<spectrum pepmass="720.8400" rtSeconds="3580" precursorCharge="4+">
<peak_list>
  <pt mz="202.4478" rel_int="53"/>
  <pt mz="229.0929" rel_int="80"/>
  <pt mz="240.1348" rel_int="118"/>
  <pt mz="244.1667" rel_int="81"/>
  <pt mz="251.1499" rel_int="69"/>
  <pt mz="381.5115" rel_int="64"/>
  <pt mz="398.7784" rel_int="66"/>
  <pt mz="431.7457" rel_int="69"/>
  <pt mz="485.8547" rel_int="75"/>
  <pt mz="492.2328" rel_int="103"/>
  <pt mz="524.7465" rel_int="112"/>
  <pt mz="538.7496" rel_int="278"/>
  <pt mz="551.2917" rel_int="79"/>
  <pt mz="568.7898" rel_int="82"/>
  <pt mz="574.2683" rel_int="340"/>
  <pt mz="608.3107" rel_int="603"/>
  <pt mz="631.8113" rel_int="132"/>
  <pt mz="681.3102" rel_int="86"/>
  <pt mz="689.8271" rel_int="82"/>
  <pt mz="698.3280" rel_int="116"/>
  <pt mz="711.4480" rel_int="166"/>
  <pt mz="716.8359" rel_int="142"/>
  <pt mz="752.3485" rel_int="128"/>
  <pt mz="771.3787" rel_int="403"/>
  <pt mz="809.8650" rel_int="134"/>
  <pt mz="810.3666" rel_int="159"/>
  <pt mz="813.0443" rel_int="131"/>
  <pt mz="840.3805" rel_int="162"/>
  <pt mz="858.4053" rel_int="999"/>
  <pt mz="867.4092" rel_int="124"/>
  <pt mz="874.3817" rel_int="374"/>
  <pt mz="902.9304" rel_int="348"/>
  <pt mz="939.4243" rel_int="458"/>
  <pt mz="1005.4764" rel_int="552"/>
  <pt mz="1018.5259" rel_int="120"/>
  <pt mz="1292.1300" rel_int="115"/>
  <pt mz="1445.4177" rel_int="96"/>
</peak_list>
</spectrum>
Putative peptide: AGNTTHSGNVHAIQDDEKFSYGTAGFR [0.90]
Mods: none
Theoretical neutral mass: 2879.3223 Da
Error: +3.0 ppm
Protein: Phosphoacetylglucosamine mutase (pgm-3, Q19680)
Ions assigned: y8 858.4053 | y6 608.3107 | y9 1005.4764 | b10 939.4243 | y7 771.3787 | b17^2 874.3817 | y16^2 902.9304 | b12^2 574.2683 | b11^2 538.7496 | b16^2 M+1 810.3666 | b16^2 809.8650 | y11^2 631.8113 | b15^2 752.3485 | y15^2 867.4092 | y5 551.2917

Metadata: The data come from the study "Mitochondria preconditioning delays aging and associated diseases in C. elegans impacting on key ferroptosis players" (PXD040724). The biological material was derived from Caenorhabditis elegans. Sample conditions: material: whole worms; extract: tryptic digest of worm lysate. Cleavage enzyme: trypsin. Data acquired on Q Exactive.